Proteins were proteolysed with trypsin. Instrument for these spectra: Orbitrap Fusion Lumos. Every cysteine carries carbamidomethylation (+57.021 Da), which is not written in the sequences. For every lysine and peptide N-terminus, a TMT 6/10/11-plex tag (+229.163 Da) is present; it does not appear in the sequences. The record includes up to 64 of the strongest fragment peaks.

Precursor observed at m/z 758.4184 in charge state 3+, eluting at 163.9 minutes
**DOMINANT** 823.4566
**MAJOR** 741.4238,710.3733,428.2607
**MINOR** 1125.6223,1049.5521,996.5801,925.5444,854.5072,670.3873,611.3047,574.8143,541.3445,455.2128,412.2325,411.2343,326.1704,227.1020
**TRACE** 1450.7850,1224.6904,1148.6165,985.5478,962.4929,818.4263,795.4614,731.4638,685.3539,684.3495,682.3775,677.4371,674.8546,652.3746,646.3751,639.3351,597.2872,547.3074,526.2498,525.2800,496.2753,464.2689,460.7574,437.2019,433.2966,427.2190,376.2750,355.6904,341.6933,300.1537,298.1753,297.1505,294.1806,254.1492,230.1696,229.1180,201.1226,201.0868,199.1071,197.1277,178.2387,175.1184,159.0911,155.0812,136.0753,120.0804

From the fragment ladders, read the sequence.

From precursor m/z 758.4184 and charge 3+, the neutral mass comes to 2272.233 Da.

The y-ion series, read from the C-terminus, with a start of 19.018 (water plus a proton):
y1 175.1184: +156.1006 = R
y(n) 428.2607: +253.1423 = a gap that could be P + R
y(n) 541.3445: +113.0838 = L/I
y(n) 670.3873: +129.0428 = E
y(n) 741.4238: +71.0365 = A
y(n) 854.5072: +113.0834 = L/I
y(n) 925.5444: +71.0372 = A
y(n) 996.5801: +71.0357 = A
y(n) 1125.6223: +129.0422 = E
y(n) 1224.6904: +99.0681 = V
y(n) 1450.7850: +226.0946 = a gap that could be E + P
Delta mass, final y ion to intact peptide (MH+): 822.46 = a stretch that the mass alone does not identify

The b ions, taken from the N-terminus, build up from a proton (1.007):
b2 464.2689: +463.2616 = a gap that could be A + Y, or F + S, or H + P, after taking off the terminal +229.16
b3 611.3047: +147.0358 = M(+15.99)
b4 710.3733: +99.0686 = V
b5 823.4566: +113.0833 = L/I
b7 1049.5521: +226.0955 = a gap that could be E + P
b8 1148.6165: +99.0644 = V

These steps get as far as <463.2616>M[Oxidation]VL<226.0955>VEAALAEL<253.1423>R, leaving the gaps open. Mass does not tell L from I, so L stands for either.

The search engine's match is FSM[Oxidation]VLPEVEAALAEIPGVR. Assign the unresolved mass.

[TMT6plex]-FS weighs 463.263, for the gap of 463.2616.
PE weighs 226.095, for the gap of 226.0955.
PGV weighs 253.143, for the gap of 253.1423.
Calculated mass 2272.234 Da; observed 2272.233 Da.

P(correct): 99%
Identified fragments: y1 175.1184 | y4 428.2607 | y5 541.3445 | y6 670.3873 | y7 741.4238 | y8 854.5072 | y9 925.5444 | y10 996.5801 | y11 1125.6223 | y12 1224.6904 | y14 1450.7850 | b2 464.2689 | b3 611.3047 | b4 710.3733 | b5 823.4566 | b7 1049.5521 | b8 1148.6165 | y4-NH3 411.2343 | y6-H2O 652.3746 | b3-CH4SO 547.3074 | b4-CH4SO 646.3751 | b7-CH4SO 985.5478 | a4 682.3775 | a5 795.4614 | internal PG 155.0812 | internal PE-CO 199.1071 | internal EA 201.0868 | internal EV-CO 201.1226 | internal PE 227.1020 | internal EV 229.1180 | internal PGV 254.1492 | internal VEA 300.1537 | internal PEV 326.1704 | internal PEVE 455.2128 | internal PEVEA 526.2498 | internal PEVEAA 597.2872 | F immonium 120.0804 | tag ion 230.1696